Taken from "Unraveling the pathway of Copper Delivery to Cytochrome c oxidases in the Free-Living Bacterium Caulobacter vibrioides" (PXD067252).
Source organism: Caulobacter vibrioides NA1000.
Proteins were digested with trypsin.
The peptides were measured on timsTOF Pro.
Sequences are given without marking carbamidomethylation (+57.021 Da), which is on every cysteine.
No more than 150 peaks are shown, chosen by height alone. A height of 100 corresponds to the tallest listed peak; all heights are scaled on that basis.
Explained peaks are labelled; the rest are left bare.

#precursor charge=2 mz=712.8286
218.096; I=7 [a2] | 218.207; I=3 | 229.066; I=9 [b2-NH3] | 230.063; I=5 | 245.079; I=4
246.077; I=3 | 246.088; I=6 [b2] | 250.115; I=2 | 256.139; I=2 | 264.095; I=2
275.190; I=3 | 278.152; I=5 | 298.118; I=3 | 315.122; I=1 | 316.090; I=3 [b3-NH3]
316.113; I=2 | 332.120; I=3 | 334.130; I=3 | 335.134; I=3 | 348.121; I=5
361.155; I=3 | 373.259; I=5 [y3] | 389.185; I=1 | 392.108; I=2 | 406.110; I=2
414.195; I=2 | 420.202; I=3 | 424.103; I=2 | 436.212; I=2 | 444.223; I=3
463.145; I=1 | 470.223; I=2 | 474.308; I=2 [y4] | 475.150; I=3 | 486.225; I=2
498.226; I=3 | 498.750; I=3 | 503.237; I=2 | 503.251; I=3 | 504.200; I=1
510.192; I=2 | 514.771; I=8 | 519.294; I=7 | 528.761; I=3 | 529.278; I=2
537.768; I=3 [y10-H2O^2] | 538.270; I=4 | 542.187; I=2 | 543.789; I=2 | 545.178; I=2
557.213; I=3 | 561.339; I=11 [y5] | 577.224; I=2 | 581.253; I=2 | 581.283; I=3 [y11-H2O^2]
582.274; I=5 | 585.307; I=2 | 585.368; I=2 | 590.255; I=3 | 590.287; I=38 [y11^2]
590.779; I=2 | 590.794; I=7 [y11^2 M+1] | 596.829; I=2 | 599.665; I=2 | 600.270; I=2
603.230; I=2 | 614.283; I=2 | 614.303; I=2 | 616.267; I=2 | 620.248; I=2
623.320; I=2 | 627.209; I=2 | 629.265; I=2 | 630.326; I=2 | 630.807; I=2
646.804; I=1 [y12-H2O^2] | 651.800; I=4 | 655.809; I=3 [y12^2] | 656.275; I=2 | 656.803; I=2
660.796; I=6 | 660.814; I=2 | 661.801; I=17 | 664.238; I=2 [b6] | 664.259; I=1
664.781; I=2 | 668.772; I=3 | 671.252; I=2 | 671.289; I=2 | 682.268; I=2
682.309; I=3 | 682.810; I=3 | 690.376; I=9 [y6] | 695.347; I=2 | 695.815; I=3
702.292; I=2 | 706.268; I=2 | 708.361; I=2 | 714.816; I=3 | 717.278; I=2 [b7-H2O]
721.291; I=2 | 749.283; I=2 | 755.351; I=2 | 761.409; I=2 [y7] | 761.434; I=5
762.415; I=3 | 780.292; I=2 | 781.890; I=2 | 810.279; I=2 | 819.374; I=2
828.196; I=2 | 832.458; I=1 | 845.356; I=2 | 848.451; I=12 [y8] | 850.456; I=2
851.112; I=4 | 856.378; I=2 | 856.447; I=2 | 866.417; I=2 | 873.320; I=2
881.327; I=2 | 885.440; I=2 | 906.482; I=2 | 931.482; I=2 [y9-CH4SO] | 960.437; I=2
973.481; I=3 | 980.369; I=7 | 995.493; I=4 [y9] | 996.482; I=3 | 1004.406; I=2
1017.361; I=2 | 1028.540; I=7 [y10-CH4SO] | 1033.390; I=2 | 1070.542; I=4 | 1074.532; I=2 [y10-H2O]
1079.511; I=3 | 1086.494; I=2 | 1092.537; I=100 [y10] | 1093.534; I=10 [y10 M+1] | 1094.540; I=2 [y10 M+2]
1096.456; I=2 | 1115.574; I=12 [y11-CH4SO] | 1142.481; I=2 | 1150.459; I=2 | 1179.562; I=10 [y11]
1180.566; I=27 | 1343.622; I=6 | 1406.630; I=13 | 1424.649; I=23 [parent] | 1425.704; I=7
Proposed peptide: NMSPM[Oxidation]SAESTVVR, probability 0.99
Modified residues: oxidation on M5
Formula: C56H97N17O22S2
Monoisotopic mass: 1423.6436 Da
Precursor mass error: -0.6 ppm
Explained intensity: 45%
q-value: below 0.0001
Neutral mass: 1423.643 Da